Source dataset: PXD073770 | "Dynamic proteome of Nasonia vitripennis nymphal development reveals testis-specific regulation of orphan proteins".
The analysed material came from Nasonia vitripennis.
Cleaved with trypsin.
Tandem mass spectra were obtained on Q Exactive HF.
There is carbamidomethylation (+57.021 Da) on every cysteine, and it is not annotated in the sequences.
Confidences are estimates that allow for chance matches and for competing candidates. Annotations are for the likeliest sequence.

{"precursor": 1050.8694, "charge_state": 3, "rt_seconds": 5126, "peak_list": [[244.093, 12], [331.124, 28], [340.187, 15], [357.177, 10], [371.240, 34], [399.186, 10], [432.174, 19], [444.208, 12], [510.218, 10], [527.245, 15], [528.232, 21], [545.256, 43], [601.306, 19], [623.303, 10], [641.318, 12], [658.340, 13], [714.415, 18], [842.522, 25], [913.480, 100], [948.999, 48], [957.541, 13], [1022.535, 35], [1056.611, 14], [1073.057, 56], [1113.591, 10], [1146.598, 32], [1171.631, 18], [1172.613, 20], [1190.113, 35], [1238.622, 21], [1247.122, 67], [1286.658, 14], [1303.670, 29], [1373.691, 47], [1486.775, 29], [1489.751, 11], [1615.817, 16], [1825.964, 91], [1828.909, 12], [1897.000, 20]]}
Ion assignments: int(NE) = 244.093; int(SNE) = 331.124; int(PLE) = 340.187; int(NEI) = 357.177; y_3 = 371.240; b_4-17 = 399.186; int(TSNE) = 432.174; int(SNEI) = 444.208; b_5-18 = 527.245; b_5-17 = 528.232; b_5 = 545.256; b_6-17 = 641.318; b_6 = 658.340; y_6 = 714.415; y_16^2+ = 913.480; y_17^2+ = 948.999; y_8 = 957.541; y_18^2+ = 1022.535; y_9 = 1056.611; y_19^2+ = 1073.057; y_20^2+ = 1146.598; y_10 = 1171.631; y_21^2+ = 1190.113; y_22-17^2+ = 1238.622; y_22^2+ = 1247.122; y_11 = 1286.658; y_23^2+ = 1303.670; y_12 = 1373.691; y_13 = 1486.775; y_14 = 1615.817; y_16 = 1825.964; y_17 = 1897.000
Sequence: LTSNEINSFTFAPLEISDDVDKTLEPVR, secure, 99%
Modifications: none
Calculated monoisotopic mass: 3149.5768 Da
Matched intensity: 89%
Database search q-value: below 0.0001
Neutral mass: 3149.586 Da